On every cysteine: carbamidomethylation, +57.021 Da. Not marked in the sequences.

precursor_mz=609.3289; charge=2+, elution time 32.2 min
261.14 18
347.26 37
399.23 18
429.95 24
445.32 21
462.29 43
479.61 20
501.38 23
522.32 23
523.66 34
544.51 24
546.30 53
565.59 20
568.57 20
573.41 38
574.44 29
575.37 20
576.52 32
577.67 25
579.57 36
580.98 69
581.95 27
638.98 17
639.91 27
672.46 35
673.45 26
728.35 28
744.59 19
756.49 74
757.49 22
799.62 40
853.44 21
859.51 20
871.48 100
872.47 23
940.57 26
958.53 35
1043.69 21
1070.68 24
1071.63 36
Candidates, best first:
1. RPYEPIN[+0.9840]SIK 99%
Modifications: deamidation on N7 | Chemical formula: C55H88N14O17 | Precursor error: -1.6 ppm | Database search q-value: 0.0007 | Protein match: General transcription factor 3C polypeptide 2 (GTF3C2, Q8WUA4) | Order not fixed by the main ion series: R1-E4
Labelled peaks:
mz,ion
347.26,y3
399.23,b3-H2O
445.32,y4-NH3
462.29,y4
522.32,y9-H2O++
546.30,b4
575.37,y5
672.46,y6
756.49,b6
757.49,b6 iso1
853.44,b7-H2O
871.48,b7
872.47,b7 iso1
940.57,b8-H2O
958.53,b8
1043.69,y9-H2O or a9
1071.63,b9

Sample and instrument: organism=Homo sapiens. Conditions of this sample: extract: chromatin immunoprecipitation, on-bead tryptic digest. The protease used was trypsin. Spectra from LTQ Orbitrap Velos, fragmentation method CID. Fragment tolerance: 0.5 m/z.